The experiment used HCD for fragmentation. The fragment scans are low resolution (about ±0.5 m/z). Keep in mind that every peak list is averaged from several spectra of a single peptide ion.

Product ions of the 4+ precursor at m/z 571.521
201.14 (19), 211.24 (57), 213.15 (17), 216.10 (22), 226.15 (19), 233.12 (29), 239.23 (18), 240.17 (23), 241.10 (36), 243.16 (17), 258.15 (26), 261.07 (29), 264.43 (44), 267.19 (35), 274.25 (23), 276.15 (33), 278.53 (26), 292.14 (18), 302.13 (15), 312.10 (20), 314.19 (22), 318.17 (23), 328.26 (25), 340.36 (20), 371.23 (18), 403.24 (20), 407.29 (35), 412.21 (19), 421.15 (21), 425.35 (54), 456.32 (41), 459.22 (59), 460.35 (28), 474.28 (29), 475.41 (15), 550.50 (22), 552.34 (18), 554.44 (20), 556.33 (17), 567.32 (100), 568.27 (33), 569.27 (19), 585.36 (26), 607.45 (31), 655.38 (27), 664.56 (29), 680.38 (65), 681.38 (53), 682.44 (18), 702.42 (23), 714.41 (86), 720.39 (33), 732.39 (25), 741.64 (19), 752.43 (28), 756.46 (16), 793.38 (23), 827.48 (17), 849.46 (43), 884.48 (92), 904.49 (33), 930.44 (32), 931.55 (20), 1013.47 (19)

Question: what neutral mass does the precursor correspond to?
The m/z less the proton mass (1.00728), all multiplied by 4, is 2282.055 Da.

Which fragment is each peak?
276.15 y2; 407.29 y3; 567.32 y4; 680.38 y5; 793.38 y6; 243.16 b2; 459.22 b4; 556.33 b5; 655.38 b6; 328.26 b6 2+; 664.56 b12 2+; 258.15 y2-H2O; 226.15 b2-NH3; 756.46 a7; 568.27 y4 13C

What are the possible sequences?
NKDTPVEQGKDDYLIC(cam)MEK
Conf.: 99%